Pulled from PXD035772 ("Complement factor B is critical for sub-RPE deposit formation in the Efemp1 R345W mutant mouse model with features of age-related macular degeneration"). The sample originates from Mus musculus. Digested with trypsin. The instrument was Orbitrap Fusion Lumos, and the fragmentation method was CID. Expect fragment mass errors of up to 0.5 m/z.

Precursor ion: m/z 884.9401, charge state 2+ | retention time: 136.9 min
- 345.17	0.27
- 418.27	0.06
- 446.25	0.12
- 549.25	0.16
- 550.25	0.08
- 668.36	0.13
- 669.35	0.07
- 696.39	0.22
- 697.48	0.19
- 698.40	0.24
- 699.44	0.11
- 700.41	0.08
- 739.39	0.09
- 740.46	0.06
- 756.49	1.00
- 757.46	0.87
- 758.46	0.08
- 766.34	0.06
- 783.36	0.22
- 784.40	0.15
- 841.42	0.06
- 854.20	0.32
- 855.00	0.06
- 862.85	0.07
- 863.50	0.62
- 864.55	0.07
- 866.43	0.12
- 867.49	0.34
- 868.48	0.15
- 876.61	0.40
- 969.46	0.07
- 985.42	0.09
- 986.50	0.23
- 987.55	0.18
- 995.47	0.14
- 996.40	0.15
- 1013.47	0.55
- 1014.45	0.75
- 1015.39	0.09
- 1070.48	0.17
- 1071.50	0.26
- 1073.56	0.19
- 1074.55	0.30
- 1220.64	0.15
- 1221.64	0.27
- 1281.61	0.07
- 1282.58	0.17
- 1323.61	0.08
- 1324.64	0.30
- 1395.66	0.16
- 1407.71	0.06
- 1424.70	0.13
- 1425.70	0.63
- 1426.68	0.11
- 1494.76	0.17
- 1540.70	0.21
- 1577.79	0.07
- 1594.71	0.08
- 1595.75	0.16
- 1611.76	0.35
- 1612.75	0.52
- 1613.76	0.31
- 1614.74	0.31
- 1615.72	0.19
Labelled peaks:
699.44: y6
756.49: y7
986.50: y9
1073.56: y10
1220.64: y11
1323.61: y12
1424.70: y13
345.17: b1
446.25: b2
549.25: b3
696.39: b4
783.36: b5
1013.47: b7
1070.48: b8
1281.61: b10
1594.71: b13
739.39: y7-NH3
969.46: y9-NH3
1407.71: y13-NH3
766.34: b5-NH3
866.43: b6-H2O
995.47: b7-H2O
1577.79: b13-NH3
418.27: a2
668.36: a4
985.42: a7
550.25: b3 iso1
987.55: y9 iso1
Putative peptide: (tmt)-DTCFSTEGPNLVTR
How sure: 0.99
Mods: a TMT 6/10/11-plex tag on the N-terminus; Molecular formula: C72[13C]4H122N19[15N]O26S; Calculated monoisotopic mass: 1767.8664 Da; Error: -0.4 ppm; Bonds covered: 9 of 13; Protein match: Albumin (Alb, P07724); Observed mass: 1767.866 Da